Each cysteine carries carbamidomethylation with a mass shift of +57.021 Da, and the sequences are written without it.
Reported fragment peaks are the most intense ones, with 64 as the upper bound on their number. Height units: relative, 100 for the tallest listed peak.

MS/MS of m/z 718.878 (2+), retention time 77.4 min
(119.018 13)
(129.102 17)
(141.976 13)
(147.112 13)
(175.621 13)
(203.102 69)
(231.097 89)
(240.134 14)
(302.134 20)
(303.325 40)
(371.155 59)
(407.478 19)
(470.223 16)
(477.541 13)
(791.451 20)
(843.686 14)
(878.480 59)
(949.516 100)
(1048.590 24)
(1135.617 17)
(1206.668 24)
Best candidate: TEASVASTTN(+0.98)TLIK
Confidence: fairly high, 90%
Modified residues: deamidation on N10 | Monoisotopic mass: 1435.7406 Da | Explained intensity: 79% | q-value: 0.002 | Order taken from the database: T1-E2, T8-I13
Matched peaks: y1-H2O+ (129.102), y1+ (147.112), a2+ (203.102), b2+ (231.097), b3+ (302.134), b4-H2O+ (371.155), b5-H2O+ (470.223), y7+ (791.451), y8+ (878.480), y9+ (949.516), y10+ (1048.590), y11+ (1135.617), y12+ (1206.668)

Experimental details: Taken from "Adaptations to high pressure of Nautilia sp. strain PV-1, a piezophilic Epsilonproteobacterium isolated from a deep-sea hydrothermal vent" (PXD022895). The sample material stems from Nautilia sp. PV-1. Conditions of this sample: strain: PV-1; material: cells; genome: NZ_CP026530. The peptides come from proteins digested with trypsin. Spectra were acquired on Q Exactive HF.